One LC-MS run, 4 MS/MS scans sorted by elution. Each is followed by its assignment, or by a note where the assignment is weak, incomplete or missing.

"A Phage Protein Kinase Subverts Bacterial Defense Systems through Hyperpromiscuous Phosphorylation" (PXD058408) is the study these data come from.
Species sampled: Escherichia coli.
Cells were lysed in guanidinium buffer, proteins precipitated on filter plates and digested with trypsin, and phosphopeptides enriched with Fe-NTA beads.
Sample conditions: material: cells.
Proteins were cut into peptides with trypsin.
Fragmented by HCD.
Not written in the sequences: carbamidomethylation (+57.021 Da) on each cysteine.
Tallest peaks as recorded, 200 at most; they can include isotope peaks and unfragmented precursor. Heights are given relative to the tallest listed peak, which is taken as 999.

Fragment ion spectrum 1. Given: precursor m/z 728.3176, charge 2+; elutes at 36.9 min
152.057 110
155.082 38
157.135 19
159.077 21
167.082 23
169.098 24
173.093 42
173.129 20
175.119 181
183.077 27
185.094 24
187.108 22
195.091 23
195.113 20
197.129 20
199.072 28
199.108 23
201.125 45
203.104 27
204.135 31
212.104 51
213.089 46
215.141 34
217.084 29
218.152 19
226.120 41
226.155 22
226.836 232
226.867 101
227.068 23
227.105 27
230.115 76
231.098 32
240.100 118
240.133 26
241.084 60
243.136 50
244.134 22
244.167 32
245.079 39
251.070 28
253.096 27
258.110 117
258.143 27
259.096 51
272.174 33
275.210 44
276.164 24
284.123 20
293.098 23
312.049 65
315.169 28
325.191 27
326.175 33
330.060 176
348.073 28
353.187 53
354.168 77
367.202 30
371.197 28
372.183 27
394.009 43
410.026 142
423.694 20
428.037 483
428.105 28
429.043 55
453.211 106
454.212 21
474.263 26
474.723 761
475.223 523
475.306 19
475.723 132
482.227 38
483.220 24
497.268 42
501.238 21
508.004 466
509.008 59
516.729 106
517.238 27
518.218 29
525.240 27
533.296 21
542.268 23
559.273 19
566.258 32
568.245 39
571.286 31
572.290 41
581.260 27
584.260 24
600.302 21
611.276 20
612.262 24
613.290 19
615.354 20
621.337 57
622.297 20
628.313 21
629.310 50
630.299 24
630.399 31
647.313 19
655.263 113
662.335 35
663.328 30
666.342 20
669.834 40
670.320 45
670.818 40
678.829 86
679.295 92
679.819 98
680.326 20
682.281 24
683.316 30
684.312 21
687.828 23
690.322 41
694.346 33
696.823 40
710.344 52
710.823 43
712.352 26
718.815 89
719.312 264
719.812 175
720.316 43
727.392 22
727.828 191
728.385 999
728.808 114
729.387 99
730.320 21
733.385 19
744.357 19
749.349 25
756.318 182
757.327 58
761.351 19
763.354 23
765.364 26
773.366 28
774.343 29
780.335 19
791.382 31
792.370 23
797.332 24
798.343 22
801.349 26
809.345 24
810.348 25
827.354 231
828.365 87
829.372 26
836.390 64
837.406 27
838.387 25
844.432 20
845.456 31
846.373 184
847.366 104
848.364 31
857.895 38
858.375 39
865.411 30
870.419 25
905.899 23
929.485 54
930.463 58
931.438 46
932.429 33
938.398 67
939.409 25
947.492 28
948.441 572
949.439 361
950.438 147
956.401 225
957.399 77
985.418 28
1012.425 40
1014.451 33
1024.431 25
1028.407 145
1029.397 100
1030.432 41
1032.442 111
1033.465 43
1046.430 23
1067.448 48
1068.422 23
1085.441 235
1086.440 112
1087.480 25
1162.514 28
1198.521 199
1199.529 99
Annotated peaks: 175.119 -> y1 +R | 453.211 -> y3 +YD | 568.245 -> y4 +D | 655.263 -> y5 +S | 756.318 -> y6 +T | 827.354 -> y7 +A | 956.401 -> y8 +E | 1085.441 -> y9 +E | 1198.521 -> y10 +I | 258.110 -> b2 +Q[+0.9840]Q | 371.197 -> b3 +I | 809.345 -> y7-H2O | 938.398 -> y8-H2O | 1067.448 -> y9-H2O | 1068.422 -> y9-NH3 | 240.100 -> b2-H2O | 241.084 -> b2-NH3 | 353.187 -> b3-H2O | 354.168 -> b3-NH3 | 482.227 -> b4-H2O | 611.276 -> b5-H2O | 612.262 -> b5-NH3 | 985.418 -> b9-H2O | 230.115 -> a2 | 719.312 -> prec-H2O^2 | 454.212 -> y3 iso1 | 719.812 -> prec-H2O^2 iso1 | 720.316 -> prec-H2O^2 iso2 | 757.327 -> y6 iso1 | 810.348 -> y7-H2O iso1 | 828.365 -> y7 iso1 | 829.372 -> y7 iso2 | 939.409 -> y8-H2O iso1 | 957.399 -> y8 iso1 | 1086.440 -> y9 iso1 | 1199.529 -> y10 iso1
Top hit: Q[+0.9840]QIEEATSDYDR
Confidence in the match: 55%
Other candidates: QQ[+0.9840]IEEATSDYDR [40%]
The site of the modification is ambiguous.

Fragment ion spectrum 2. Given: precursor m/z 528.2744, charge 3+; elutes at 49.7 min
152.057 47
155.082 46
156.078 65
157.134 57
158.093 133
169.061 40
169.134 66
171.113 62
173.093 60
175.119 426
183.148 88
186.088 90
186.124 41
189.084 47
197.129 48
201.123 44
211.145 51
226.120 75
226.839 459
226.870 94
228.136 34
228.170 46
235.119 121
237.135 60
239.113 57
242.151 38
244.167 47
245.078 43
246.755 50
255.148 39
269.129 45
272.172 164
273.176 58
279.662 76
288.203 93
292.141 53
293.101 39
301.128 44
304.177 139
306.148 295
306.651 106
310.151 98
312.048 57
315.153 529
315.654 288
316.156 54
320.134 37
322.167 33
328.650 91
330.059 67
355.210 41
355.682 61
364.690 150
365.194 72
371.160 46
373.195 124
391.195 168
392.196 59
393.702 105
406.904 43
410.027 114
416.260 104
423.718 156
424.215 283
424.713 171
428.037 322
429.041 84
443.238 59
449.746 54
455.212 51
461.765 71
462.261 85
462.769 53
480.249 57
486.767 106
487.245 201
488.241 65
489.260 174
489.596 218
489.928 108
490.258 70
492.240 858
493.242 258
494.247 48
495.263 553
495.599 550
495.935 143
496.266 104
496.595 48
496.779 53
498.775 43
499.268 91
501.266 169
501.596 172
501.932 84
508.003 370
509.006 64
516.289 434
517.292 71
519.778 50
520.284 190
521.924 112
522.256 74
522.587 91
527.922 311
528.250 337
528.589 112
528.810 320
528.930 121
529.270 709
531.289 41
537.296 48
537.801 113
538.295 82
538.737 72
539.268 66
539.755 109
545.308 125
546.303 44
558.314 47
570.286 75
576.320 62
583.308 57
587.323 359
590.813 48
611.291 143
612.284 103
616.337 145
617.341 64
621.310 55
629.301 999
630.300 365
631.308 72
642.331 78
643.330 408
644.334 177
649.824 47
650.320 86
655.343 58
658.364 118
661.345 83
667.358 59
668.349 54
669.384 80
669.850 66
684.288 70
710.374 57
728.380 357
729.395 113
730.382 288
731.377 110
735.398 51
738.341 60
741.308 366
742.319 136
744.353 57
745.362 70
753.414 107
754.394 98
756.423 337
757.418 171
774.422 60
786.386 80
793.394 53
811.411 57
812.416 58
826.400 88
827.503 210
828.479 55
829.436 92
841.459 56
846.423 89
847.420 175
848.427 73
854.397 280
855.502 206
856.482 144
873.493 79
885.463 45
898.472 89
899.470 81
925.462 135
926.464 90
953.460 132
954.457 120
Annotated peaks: 175.119 -> y1 +R | 288.203 -> y2 +L | 516.289 -> y4 +NN | 587.323 -> y5 +A | 658.364 -> y6 +A | 829.436 -> y8 +GN | 173.093 -> b2 +AT | 310.151 -> b3 +H | 520.284 -> b5 +PI | 667.358 -> b6 +F | 754.394 -> b7 +S | 811.411 -> b8 +G | 925.462 -> b9 +N | 158.093 -> y1-NH3 | 499.268 -> y4-NH3 | 812.416 -> y8-NH3 | 155.082 -> b2-H2O | 292.141 -> b3-H2O | 793.394 -> b8-H2O | 517.292 -> y4 iso1 | 926.464 -> b9 iso1
Top hit: ATHPIFSGNAANNLR
Confidence in the match: 90%

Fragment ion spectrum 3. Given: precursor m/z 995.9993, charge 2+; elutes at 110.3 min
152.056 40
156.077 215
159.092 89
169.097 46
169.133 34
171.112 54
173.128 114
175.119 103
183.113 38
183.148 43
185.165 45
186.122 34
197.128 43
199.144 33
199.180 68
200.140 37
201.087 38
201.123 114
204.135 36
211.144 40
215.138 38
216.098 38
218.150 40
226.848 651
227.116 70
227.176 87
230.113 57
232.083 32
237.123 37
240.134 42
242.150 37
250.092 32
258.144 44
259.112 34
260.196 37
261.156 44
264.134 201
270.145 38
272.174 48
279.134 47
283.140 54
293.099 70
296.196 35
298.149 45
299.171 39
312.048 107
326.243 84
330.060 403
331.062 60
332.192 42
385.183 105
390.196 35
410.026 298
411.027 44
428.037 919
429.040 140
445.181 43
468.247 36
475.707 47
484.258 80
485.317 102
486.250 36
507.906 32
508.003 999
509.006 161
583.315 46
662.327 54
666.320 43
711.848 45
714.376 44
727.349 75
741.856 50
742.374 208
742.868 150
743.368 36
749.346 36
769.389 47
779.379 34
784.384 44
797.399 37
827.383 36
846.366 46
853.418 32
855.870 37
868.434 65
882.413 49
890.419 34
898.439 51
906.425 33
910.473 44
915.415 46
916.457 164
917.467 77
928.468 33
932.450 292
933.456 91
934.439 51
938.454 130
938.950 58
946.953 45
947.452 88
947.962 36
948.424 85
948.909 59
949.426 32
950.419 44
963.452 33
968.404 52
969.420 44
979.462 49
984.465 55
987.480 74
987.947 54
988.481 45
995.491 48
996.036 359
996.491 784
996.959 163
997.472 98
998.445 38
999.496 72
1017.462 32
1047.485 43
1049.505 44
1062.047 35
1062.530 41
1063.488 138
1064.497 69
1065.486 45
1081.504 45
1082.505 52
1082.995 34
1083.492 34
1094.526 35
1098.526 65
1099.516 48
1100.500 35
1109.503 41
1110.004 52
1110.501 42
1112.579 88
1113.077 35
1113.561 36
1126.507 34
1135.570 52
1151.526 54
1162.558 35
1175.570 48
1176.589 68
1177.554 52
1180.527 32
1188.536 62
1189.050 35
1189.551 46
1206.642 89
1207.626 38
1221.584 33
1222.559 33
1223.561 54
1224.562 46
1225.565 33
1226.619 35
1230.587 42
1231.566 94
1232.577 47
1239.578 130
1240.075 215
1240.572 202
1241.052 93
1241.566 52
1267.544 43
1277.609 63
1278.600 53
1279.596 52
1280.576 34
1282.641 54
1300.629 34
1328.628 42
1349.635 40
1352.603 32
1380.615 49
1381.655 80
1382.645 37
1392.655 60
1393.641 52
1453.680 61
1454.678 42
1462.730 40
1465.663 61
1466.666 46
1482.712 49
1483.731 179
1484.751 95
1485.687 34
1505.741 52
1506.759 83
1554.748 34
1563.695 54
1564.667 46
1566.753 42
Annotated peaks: 218.150 -> y2 +AK | 332.192 -> y3 +N | 932.450 -> y8 | 1063.488 -> y9 +M | 1176.589 -> y10 +L | 1277.609 -> y11 +T | 1392.655 -> y12 +D | 1505.741 -> y13 +L | 201.123 -> b2 +LS | 486.250 -> b5 +LGD | 714.376 -> b7 +LD | 200.140 -> y2-H2O | 915.415 -> y8-NH3 | 999.496 -> y9-CH4SO | 1112.579 -> y10-CH4SO | 183.113 -> b2-H2O | 296.196 -> b3-H2O | 468.247 -> b5-H2O | 797.399 -> b8-H2O | 910.473 -> b9-H2O | 1381.655 -> b13-H2O | 1482.712 -> b14-CH4SO | 173.128 -> a2 | 987.480 -> prec-NH3^2 | 933.456 -> y8 iso1 | 1064.497 -> y9 iso1
Top hit: LSLGDLDTLMPQDM[+15.9949]INAK
Confidence in the match: 45%
Other candidates: LSLGDLDTLM[+15.9949]PQDMINAK [35%]
The site of the modification is ambiguous.

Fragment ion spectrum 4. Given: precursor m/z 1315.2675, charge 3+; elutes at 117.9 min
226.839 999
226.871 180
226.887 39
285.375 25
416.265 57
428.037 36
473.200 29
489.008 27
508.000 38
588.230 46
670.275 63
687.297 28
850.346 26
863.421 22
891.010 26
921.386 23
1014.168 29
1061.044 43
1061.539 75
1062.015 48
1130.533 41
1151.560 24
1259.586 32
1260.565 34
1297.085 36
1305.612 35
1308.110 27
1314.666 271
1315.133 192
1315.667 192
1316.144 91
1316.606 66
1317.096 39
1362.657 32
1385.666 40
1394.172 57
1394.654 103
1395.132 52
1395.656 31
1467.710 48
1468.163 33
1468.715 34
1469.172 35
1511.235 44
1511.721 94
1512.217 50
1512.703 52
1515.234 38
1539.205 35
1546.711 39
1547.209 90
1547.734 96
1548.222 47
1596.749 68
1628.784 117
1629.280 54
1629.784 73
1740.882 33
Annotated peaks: 416.265 -> y4 | 1467.710 -> y13 | 1596.749 -> y14 +E | 863.421 -> y15^2 +E | 1130.533 -> y21^2 | 1394.654 -> y27^2 | 1468.163 -> y28^2 +F | 1511.721 -> y29^2 +S | 1547.209 -> y30^2 +A | 1628.784 -> y31^2 +Y | 473.200 -> b5 | 588.230 -> b6 +D | 687.297 -> b7 +V | 850.346 -> b8 +Y | 921.386 -> b9 +A | 1308.110 -> y25-NH3^2 | 1362.657 -> y27-CH4SO^2 | 1385.666 -> y27-H2O^2 | 670.275 -> b7-NH3 | 1468.715 -> y13 iso1 | 1512.217 -> y29^2 iso1 | 1629.280 -> y31^2 iso1 | 1629.784 -> y31^2 iso2
Top hit: AESNADVYASFGVN[+0.9840]SAVM[+15.9949]SGGSVEEHEQNMLALDVAAR as its M+1 isotope
Confidence in the match: 45%
Other candidates: AESNADVYASFGVNSAVM[+15.9949]SGGSVEEHEQN[+0.9840]MLALDVAAR as its M+1 isotope [25%]; AESNADVYASFGVNSAVM[+15.9949]SGGSVEEHEQNMLALDVAAR as its M+2 isotope [10%]; AESNADVYASFGVNSAVM[+15.9949]SGGSVEEHEQ[+0.9840]NMLALDVAAR as its M+1 isotope [5%]
A deamidated peptide is hard to tell from a heavier isotope of the unmodified one.